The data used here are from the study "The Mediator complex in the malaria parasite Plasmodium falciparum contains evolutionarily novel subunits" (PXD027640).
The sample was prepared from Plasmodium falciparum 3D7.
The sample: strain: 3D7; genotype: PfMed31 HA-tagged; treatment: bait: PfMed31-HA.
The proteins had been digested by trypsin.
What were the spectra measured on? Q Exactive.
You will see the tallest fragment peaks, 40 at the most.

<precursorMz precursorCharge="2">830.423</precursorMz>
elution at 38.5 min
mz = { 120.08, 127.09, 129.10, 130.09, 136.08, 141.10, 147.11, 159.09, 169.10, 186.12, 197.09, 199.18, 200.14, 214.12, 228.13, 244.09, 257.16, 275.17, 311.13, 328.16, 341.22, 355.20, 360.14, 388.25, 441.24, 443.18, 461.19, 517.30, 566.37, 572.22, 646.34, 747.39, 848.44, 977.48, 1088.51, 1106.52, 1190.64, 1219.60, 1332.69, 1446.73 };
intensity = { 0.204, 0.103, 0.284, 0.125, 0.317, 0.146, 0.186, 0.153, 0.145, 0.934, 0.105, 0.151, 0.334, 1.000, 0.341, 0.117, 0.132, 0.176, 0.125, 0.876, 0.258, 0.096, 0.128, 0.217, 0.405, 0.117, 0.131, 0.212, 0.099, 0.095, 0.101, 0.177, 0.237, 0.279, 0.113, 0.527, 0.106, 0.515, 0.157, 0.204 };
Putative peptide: NVNLLEETTEEIQK
Probability correct: 99%
Modifications: none
Formula: C70H118N18O28
Calculated mass: 1658.8363 Da
Share of listed intensity explained: 82%
Bond coverage: 12 of 13
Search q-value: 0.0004
Source protein: Nucleolar protein 5, putative (PF3D7_1008800, Q8IJV7)
Organism: Plasmodium falciparum
Order taken from the database: N1-V2
Fragment ions: b2 at 214.12, a2 at 186.12, b3 at 328.16, y9 at 1106.52, y10 at 1219.60, b4 at 441.24, int NL at 228.13, int NL-CO at 200.14, y1-H2O at 129.10, y8 at 977.48, int NLL at 341.22, y7 at 848.44, y3 at 388.25, y4 at 517.30, y12 at 1446.73, y1 at 147.11, y6 at 747.39, y2 at 275.17, y11 at 1332.69, y2-H2O at 257.16, int EETT at 461.19, int EET at 360.14, b3-NH3 at 311.13, y1-NH3 at 130.09, y9-H2O at 1088.51, b2-NH3 at 197.09, y5 at 646.34